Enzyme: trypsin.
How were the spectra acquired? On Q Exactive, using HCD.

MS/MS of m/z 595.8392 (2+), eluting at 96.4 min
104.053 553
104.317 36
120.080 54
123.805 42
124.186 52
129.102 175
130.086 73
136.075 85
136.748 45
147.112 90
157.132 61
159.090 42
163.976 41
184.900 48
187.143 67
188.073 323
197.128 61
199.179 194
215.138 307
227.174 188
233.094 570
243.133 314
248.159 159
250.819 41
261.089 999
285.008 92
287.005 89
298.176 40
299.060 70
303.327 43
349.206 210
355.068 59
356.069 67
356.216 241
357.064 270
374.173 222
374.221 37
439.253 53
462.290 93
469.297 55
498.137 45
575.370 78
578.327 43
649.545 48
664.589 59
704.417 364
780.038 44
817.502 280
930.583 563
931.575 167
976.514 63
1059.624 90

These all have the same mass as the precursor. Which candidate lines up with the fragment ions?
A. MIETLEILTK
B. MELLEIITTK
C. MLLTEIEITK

Option B. Matching b and y ions: 5 for A, 11 for B and 3 for C.

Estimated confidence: very high
Fragment annotation: 104.053: M immonium, 129.102: y1-H2O+, 130.086: y1-NH3+, 147.112: y1+, 187.143: internal IT-CO, 197.128: internal IT-H2O, 199.179: internal LL-CO, 215.138: internal IT, 227.174: internal LL, 233.094: a2+, 243.133: internal EL, 248.159: y2+, 261.089: b2+, 349.206: y3+, 356.216: internal ELL, 374.173: b3+, 462.290: y4+, 469.297: internal LLEI, 575.370: y5+, 704.417: y6+, 817.502: y7+, 930.583: y8+, 1059.624: y9+